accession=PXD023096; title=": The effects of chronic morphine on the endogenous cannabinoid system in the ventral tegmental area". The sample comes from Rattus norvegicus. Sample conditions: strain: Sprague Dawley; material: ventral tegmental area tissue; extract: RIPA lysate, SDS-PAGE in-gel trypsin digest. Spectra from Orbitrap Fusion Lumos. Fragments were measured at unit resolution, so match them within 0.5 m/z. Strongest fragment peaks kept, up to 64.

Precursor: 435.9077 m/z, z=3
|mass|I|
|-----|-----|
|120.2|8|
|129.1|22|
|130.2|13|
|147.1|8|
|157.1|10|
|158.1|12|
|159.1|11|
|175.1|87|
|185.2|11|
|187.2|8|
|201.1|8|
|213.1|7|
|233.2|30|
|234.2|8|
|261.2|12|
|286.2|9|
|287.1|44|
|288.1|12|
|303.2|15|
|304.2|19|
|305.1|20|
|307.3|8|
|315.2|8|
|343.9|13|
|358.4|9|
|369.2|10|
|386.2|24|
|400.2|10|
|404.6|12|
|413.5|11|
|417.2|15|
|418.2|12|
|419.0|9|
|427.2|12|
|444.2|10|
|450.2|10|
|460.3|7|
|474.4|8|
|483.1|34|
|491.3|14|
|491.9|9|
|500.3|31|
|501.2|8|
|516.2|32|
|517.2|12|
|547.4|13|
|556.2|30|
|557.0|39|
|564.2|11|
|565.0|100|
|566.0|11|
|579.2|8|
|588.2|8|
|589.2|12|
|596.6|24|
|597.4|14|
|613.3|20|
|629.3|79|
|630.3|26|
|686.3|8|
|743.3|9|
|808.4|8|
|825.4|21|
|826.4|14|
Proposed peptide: LFRPDLNM(ox)KR - 99%
Modifications: oxidation on M8
Chemical formula: C57H96N18O15S
Error: -0.8 ppm
Backbone bonds with an ion: 7 of 9
Peak assignments:
  120.2 F immonium
  157.1 y1-H2O
  158.1 y1-NH3
  175.1 y1
  233.2 a2
  261.2 b2
  303.2 y2
  315.2 b5²⁺
  400.2 b3-NH3
  417.2 b3
  450.2 y3
  564.2 y4
  629.3 b5
  630.3 b5 iso1